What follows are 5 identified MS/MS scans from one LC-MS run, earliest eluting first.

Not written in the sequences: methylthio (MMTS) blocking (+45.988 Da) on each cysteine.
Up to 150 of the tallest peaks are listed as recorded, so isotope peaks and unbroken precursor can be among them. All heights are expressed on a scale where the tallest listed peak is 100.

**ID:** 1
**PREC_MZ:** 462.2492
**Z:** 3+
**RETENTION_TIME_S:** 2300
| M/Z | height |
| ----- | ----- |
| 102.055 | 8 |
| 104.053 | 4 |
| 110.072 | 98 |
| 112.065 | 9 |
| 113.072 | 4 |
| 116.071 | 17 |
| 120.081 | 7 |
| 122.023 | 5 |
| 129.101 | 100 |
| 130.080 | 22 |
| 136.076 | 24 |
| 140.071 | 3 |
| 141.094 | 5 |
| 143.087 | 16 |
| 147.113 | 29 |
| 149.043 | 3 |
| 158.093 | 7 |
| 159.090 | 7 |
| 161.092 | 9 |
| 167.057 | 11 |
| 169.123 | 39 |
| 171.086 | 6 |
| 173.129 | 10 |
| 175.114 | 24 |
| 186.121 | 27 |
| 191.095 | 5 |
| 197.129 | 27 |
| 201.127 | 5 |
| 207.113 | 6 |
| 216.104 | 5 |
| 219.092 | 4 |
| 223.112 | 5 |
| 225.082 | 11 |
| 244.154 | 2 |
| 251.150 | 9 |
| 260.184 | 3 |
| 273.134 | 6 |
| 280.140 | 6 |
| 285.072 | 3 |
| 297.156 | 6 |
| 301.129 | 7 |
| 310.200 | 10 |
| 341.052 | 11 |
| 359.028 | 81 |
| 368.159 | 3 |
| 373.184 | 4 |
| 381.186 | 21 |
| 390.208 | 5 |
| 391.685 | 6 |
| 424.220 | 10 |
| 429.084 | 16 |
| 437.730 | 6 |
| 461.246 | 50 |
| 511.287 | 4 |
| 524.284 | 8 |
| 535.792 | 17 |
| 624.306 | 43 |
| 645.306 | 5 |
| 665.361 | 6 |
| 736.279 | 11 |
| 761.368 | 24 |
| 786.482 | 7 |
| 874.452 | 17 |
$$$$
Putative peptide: (ac)-SGKPVLHYANTR
Probability: 85%
Alternative assignments: none found
Ion assignments:
- 390.208: y3
- 624.306: y5
- 761.368: y6
- 381.186: y6++
- 874.452: y7
- 437.730: y7++
- 535.792: y9++
- 511.287: b5
- 158.093: y1-NH3
- 373.184: y3-NH3
- 297.156: b3-H2O
- 102.055: a1
- 110.072: imm. H
- 136.076: imm. Y

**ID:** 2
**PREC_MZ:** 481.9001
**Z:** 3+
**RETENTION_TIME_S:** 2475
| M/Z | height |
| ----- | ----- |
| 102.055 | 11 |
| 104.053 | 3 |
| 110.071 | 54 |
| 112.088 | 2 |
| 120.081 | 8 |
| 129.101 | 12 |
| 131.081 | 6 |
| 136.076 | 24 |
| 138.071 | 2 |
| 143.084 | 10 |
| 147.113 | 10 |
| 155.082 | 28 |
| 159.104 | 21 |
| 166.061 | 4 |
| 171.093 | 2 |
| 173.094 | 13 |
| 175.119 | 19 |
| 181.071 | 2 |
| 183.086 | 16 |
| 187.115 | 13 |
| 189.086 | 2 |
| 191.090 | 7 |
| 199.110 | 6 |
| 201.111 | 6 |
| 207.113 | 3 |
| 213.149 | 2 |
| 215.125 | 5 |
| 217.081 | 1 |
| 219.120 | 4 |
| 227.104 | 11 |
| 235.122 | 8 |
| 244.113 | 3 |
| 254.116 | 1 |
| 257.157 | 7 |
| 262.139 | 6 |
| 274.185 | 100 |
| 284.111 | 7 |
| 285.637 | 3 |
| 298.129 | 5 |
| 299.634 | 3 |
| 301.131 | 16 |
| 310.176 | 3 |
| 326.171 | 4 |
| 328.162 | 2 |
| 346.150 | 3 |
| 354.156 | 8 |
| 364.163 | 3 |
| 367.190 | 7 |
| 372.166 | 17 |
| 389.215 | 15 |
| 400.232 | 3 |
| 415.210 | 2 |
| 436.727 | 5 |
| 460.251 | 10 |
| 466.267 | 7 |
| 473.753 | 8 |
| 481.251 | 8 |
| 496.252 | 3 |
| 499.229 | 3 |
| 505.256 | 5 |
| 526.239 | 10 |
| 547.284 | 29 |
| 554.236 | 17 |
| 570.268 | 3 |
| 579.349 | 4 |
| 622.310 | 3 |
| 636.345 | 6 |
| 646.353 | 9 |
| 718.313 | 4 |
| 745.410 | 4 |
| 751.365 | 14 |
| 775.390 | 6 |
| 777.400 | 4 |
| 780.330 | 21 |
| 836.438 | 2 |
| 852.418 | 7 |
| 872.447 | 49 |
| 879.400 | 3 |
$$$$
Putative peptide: EAAYHPEVSADVR
Probability: 99%
Alternative assignments: none found
Ion assignments:
- 175.119: y1
- 274.185: y2
- 389.215: y3
- 460.251: y4
- 547.284: y5
- 646.353: y6
- 775.390: y7
- 872.447: y8
- 436.727: y8++
- 505.256: y9++
- 622.310: y11++
- 415.210: y11+++
- 496.252: y9-H2O++
- 254.116: b3-H2O
- 554.236: b5-H2O
- 780.330: b7-H2O
- 879.400: b8-H2O
- 102.055: a1
- 173.094: a2
- 227.104: internal-PE
- 301.131: internal-YH
- 326.171: internal-PEV
- 346.150: internal-HPE-H2O
- 364.163: internal-HPE
- 372.166: internal-AYH
- 110.071: imm. H
- 112.088: imm. R-NH3
- 136.076: imm. Y

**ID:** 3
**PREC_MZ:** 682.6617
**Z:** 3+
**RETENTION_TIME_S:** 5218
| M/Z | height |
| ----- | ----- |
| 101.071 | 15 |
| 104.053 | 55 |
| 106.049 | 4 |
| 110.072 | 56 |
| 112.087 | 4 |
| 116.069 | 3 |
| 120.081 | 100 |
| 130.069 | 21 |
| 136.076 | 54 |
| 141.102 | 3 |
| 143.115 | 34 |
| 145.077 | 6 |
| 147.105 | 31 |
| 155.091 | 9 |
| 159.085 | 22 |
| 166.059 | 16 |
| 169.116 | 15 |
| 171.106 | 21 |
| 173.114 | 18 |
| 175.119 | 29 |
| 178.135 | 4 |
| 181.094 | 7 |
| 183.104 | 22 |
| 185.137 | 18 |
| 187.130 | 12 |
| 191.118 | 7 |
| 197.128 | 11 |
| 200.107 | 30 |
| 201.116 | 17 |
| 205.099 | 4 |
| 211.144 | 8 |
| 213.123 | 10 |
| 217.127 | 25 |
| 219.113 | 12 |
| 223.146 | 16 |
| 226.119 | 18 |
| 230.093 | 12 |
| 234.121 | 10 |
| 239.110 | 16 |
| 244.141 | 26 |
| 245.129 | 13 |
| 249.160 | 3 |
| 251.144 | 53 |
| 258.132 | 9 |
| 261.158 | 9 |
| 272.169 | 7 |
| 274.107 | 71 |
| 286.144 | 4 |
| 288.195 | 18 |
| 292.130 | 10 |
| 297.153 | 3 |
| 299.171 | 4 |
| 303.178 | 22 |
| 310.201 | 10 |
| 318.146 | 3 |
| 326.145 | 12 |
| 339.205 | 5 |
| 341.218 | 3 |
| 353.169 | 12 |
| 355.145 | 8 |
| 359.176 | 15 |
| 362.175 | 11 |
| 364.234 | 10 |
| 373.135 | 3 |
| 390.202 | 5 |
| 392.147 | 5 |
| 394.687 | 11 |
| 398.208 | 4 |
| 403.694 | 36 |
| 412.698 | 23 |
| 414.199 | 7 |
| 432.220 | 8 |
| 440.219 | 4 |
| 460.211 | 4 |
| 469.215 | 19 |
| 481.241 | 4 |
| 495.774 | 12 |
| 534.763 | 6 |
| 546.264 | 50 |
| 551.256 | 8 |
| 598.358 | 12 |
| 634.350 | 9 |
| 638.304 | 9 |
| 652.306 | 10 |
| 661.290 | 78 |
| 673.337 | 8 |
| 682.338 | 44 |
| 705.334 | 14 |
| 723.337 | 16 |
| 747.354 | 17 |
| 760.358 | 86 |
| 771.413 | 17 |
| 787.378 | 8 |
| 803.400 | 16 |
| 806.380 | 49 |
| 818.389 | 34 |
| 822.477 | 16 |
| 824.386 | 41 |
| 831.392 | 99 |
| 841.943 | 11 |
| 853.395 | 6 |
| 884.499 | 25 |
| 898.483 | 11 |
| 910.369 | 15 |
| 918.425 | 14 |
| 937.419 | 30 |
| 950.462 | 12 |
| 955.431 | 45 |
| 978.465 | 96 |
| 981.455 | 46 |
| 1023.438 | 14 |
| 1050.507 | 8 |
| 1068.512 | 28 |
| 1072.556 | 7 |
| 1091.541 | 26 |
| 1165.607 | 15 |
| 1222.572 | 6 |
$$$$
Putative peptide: THSPQTATMLFAVDNEAGR
Probability: 99%
Alternative assignments: none found
Ion assignments:
- 175.119: y1
- 303.178: y3
- 432.220: y4
- 546.264: y5
- 661.290: y6
- 760.358: y7
- 831.392: y8
- 978.465: y9
- 1091.541: y10
- 1222.572: y11
- 239.110: b2
- 326.145: b3
- 551.256: b5
- 652.306: b6
- 723.337: b7
- 362.175: b7++
- 824.386: b8
- 412.698: b8++
- 955.431: b9
- 1068.512: b10
- 534.763: b10++
- 318.146: b6-NH3++
- 705.334: b7-H2O
- 353.169: b7-H2O++
- 806.380: b8-H2O
- 403.694: b8-H2O++
- 937.419: b9-H2O
- 469.215: b9-H2O++
- 1050.507: b10-H2O
- 191.118: internal-FA-CO
- 219.113: internal-FA
- 226.119: internal-PQ
- 261.158: internal-LF
- 414.199: internal-SPQT
- 101.071: imm. Q
- 104.053: imm. M
- 110.072: imm. H
- 112.087: imm. R-NH3
- 120.081: imm. F

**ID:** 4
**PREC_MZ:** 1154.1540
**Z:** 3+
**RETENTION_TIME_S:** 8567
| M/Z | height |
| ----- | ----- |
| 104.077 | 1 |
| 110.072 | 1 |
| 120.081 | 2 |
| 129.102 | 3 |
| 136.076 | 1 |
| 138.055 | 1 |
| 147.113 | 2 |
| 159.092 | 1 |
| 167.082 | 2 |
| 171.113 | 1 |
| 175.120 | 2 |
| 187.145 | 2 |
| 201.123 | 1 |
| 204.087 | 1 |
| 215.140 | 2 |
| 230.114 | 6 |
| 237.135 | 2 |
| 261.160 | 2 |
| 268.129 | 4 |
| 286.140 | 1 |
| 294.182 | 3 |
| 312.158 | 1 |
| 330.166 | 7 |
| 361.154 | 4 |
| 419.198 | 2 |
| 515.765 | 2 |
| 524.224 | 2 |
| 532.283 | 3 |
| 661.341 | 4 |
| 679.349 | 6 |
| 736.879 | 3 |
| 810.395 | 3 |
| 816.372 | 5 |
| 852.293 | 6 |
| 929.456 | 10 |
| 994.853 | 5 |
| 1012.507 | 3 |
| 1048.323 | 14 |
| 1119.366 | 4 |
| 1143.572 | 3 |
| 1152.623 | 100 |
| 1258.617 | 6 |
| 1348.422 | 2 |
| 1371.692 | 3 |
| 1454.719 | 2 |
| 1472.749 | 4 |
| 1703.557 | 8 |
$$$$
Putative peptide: KDQESDLITIDLTPSTPEENDAPECCDDFK
Probability: 90%
Alternative assignments: none found
Ion assignments:
- 147.113: y1
- 294.182: y2
- 1048.323: y8
- 1119.366: y9
- 1348.422: y11
- 1703.557: y14
- 852.293: y14++
- 994.853: y17++
- 816.372: b7
- 929.456: b8
- 1258.617: b11
- 1371.692: b12
- 1472.749: b13
- 736.879: b13++
- 129.102: y1-H2O
- 1012.507: b9-H2O
- 1454.719: b13-H2O
- 187.145: internal-IT-CO
- 215.140: internal-IT
- 268.129: internal-TPS-H2O
- 286.140: internal-TPS
- 312.158: internal-TID-H2O
- 330.166: internal-TID
- 120.081: imm. F

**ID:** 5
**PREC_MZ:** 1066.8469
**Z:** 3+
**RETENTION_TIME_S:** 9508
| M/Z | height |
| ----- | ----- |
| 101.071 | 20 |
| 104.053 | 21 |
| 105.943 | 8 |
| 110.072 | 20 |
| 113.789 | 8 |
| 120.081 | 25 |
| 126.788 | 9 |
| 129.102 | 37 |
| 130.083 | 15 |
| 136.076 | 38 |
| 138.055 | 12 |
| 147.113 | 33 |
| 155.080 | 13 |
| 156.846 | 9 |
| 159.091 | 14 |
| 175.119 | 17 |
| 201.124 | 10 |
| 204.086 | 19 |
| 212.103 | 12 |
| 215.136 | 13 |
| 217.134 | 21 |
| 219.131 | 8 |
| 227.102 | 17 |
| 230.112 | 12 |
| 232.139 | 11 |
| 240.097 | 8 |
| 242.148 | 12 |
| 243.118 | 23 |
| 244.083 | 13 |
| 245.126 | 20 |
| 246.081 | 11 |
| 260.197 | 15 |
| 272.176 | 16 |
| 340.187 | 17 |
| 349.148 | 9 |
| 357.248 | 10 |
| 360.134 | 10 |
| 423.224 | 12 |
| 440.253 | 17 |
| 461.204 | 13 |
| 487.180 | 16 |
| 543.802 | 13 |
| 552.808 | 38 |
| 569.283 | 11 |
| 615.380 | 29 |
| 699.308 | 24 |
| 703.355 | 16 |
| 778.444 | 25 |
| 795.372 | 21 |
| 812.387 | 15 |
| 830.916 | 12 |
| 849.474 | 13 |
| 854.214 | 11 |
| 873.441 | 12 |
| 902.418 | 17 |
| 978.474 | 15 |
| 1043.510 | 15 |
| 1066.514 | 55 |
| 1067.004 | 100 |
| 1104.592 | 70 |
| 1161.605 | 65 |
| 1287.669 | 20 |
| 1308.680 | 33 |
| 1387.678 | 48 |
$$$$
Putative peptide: MNNPELLGQYMIDAGNEFGPGTAYGNALIK
Probability: 90%
Alternative assignments: none found
Ion assignments:
- 147.113: y1
- 260.197: y2
- 615.380: y6
- 778.444: y7
- 849.474: y8
- 1104.592: y11
- 552.808: y11++
- 1161.605: y12
- 1308.680: y13
- 360.134: b3
- 699.308: b6
- 812.387: b7
- 129.102: y1-H2O
- 130.083: y1-NH3
- 543.802: y11-H2O++
- 795.372: b7-NH3
- 155.080: internal-GP
- 212.103: internal-NP
- 227.102: internal-PE
- 230.112: internal-GTA
- 340.187: internal-PEL
- 349.148: internal-GQY
- 101.071: imm. Q
- 104.053: imm. M
- 120.081: imm. F
- 136.076: imm. Y

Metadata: The sample is from Gallus gallus. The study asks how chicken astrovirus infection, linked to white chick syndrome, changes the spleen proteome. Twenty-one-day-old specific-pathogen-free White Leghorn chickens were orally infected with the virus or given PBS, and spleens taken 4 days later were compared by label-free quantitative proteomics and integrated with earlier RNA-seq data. Spleen homogenized in SDS buffer, FASP digestion with trypsin/LysC after TCEP reduction and MMTS alkylation; nanoAcquity UPLC RP-18 160 min gradient, Q Exactive, data-dependent top-12 MS/MS, label-free quantification. The sample: strain: specific-pathogen-free White Leghorn; material: spleen; time: 4 days post-infection. Protein cleavage by trypsin. These spectra were measured on Q Exactive.